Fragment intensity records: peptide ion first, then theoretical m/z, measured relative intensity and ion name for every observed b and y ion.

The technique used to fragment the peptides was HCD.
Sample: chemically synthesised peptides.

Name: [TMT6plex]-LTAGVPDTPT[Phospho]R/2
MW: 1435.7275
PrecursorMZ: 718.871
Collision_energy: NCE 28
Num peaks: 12
175.119 25 y1
343.254 22 b1
356.133 2 y2
444.302 8 b2
453.186 3 y3
515.339 7 b3
554.233 24 y4
572.361 11 b4
671.429 44 b5
766.313 6 y6
883.509 100 b7
984.556 10 b8

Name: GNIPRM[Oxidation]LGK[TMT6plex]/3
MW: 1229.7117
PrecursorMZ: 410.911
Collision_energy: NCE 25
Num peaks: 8
172.072 22 b2
285.156 2 b3
376.276 7 y1
425.263 4 y5++
433.297 10 y2
473.789 100 y6++
530.331 13 y7++
546.381 2 y3

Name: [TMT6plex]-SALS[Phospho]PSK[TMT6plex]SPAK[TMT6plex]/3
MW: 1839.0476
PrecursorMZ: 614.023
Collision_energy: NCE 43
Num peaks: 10
317.202 42 b1
376.276 55 y1
388.239 69 b2
447.313 11 y2
494.831 12 y5++
501.323 35 b3
538.347 10 y6++
544.366 77 y3
586.874 100 y7++
631.398 42 y4

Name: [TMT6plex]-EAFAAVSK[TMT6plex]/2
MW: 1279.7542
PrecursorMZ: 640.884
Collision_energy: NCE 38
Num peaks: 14
359.213 100 b1
376.276 41 y1
430.250 69 b2
463.308 69 y2
562.376 27 y3
577.318 42 b3
633.413 31 y4
648.355 36 b4
704.450 21 y5
719.393 35 b5
818.461 12 b6
851.519 8 y6
905.493 3 b7
922.556 7 y7

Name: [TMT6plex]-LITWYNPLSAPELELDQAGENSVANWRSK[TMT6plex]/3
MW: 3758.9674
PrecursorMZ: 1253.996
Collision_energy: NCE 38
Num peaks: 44
310.208 2 y3++
343.254 93 b1
376.276 14 y1
403.248 4 y4++
456.338 80 b2
460.269 7 y5++
463.308 18 y2
495.788 7 y6++
545.322 4 y7++
557.386 92 b3
588.838 5 y8++
619.409 9 y3
645.859 17 y9++
710.381 3 y10++
738.891 11 y11++
743.465 70 b4
774.410 10 y12++
805.488 9 y4
838.439 45 y13++
895.953 6 y14++
906.529 59 b5
919.531 10 y5
952.495 10 y15++
990.568 20 y6
1017.016 4 y16++
1020.572 100 b6
1073.558 8 y17++
1089.637 7 y7
1117.624 4 b7
1176.669 8 y8
1186.606 22 y19++
1222.124 5 y20++
1230.708 11 b8
1265.640 6 y21++
1290.712 11 y9
1317.740 12 b9
1388.778 7 b10
1419.754 4 y10
1427.730 2 y24++
1476.776 15 y11
1547.813 8 y12
1675.871 6 y13
1790.898 3 y14
1903.982 2 y15

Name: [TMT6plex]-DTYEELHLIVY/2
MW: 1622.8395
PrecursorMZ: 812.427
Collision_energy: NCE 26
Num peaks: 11
281.150 2 y2
559.272 91 b7++
615.814 100 b8++
644.377 2 y5
672.356 81 b9++
721.890 48 b10++
738.351 2 b4
867.393 12 b5
980.477 28 b6
1117.536 4 b7
1230.620 1 b8

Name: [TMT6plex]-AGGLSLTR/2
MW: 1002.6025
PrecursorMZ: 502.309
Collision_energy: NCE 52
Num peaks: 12
175.119 98 y1
276.167 12 y2
301.207 21 b1
358.229 18 b2
389.251 6 y3
415.250 100 b3
476.283 5 y4
528.334 70 b4
589.367 2 y5
615.366 41 b5
646.388 2 y6
703.410 6 y7

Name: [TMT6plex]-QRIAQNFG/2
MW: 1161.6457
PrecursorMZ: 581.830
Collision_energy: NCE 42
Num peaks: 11
223.108 51 y2
349.729 25 b4++
358.229 34 b1
413.758 71 b5++
470.780 100 b6++
514.330 22 b2
627.414 12 b3
698.451 38 b4
805.432 9 y7
826.510 23 b5
940.553 29 b6

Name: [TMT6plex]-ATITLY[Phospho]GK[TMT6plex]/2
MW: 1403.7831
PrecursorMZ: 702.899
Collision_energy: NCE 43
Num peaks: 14
301.207 72 b1
376.276 27 y1
402.255 100 b2
433.297 44 y2
515.339 46 b3
616.387 47 b4
676.327 24 y3
729.471 18 b5
789.411 15 y4
890.459 20 y5
972.500 4 b6
1003.543 5 y6
1029.522 2 b7
1104.590 4 y7

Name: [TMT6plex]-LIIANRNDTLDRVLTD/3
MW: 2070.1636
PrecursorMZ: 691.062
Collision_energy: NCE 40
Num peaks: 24
134.045 7 y1
235.092 44 y2
343.254 72 b1
348.177 2 y3
455.805 19 b6++
456.338 100 b2
512.827 13 b7++
569.422 74 b3
570.340 93 b8++
603.346 76 y5
620.864 30 b9++
640.460 39 b4
659.341 4 y11++
677.406 22 b10++
718.373 11 y6
734.920 85 b11++
751.882 6 y13++
754.502 15 b5
808.424 9 y14++
831.457 17 y7
864.966 17 y15++
932.505 48 y8
1047.532 9 y9
1161.575 13 y10

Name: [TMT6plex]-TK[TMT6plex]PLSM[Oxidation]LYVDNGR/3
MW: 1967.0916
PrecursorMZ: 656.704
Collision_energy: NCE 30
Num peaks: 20
175.119 19 y1
331.218 5 b1
344.742 48 b2++
346.183 100 y3
449.810 24 b4++
461.210 5 y4
493.326 24 b5++
560.279 14 y5
566.844 24 b6++
623.386 33 b7++
640.819 5 y11++
704.917 19 b8++
723.342 19 y6
754.452 14 b9++
811.965 76 b10++
819.448 10 y12++
836.426 10 y7
897.497 10 b12++
1070.494 10 y9
1280.630 10 y11

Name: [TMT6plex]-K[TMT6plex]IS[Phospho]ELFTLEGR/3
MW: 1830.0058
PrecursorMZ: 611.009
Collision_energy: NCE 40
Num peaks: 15
175.119 18 y1
232.140 52 y2
294.218 22 b1++
350.760 13 b2++
361.183 4 y3
474.267 6 y4
498.780 3 b4++
555.322 6 b5++
575.315 12 y5
587.428 3 b1
628.856 2 b6++
700.512 100 b2
722.383 15 y6
835.467 10 y7
964.510 5 y8

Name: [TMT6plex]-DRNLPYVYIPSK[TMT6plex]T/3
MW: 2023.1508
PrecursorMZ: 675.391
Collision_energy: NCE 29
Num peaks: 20
308.174 3 b3++
331.208 27 y4++
364.716 2 b4++
387.750 3 y5++
413.243 3 b5++
477.323 4 y2
494.774 12 b6++
544.309 28 b7++
564.355 8 y3
625.840 82 b8++
661.408 100 y4
682.382 60 b9++
728.425 1 b4
774.492 7 y5
937.556 5 y6
988.541 3 b6
1036.624 2 y7
1087.610 5 b7
1250.673 8 b8
1363.757 4 b9